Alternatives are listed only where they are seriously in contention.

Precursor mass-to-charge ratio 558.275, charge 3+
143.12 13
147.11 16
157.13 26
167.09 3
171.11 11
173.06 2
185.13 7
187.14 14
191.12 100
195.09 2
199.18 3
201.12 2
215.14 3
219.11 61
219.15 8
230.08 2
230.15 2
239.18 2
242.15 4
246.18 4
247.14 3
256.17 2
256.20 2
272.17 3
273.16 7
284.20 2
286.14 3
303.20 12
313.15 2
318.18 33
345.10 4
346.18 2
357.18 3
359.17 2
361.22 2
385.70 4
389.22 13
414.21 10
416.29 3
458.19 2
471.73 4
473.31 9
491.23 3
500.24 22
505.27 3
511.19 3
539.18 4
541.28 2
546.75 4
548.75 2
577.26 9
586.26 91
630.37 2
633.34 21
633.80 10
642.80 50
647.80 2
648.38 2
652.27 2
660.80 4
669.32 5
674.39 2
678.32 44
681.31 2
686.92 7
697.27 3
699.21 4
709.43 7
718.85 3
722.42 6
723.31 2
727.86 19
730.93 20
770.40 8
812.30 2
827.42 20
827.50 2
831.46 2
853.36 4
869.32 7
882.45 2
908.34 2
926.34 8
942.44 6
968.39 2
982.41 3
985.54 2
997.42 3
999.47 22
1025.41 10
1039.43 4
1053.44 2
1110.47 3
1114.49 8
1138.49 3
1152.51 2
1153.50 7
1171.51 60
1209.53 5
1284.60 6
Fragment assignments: y1 +K (147.11); y2 +V (246.18); y3 +G (303.20); y4 +L (416.29); y5 +G (473.31); y6 +C[Carbamidomethyl] (633.34); y7 +H (770.40); y7^2 (385.70); y8 +G (827.42); y8^2 (414.21); y9 +N[Deamidated] (942.44); y9^2 (471.73); y10 +G (999.47); y10^2 (500.24); y11 +D (1114.49); y12 +G (1171.51); y12^2 (586.26); y13 +I (1284.60); y13^2 (642.80); y14^2 +A (678.32); y15^2 +V (727.86); b2 +AF (219.11); b3 +V (318.18); b4 +A (389.22); y11-H2O^2 (548.75); y12-H2O (1153.50); y12-H2O^2 (577.26); y13-H2O^2 (633.80); y14-H2O^2 (669.32); y15-H2O^2 (718.85); a2 (191.12); a4 (361.22); int. VA-CO (143.12); int. AI-CO (157.13); int. GH-CO (167.09); int. VA (171.11); int. GD (173.06); int. AI (185.13); int. GH (195.09); int. FV-CO (219.15); int. GDG (230.08); int. AIG (242.15); int. FV (247.14); int. VAI (284.20); int. IGD (286.14); int. GDGN[Deamidated] (345.10); int. AIGD (357.18)
Interpretation: AFVAIGDGN[Deamidated]GHC[Carbamidomethyl]GLGVK - firm
PTMs: deamidation on N9 and carbamidomethylation on C12; Calculated monoisotopic mass: 1671.8039 Da; Backbone bonds with an ion: 15 of 16; Observed mass: 1671.803 Da

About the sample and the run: Species of origin: Plasmodium berghei anka. Recorded for this sample: strain: ANKA; extract: anti-HA co-immunoprecipitation.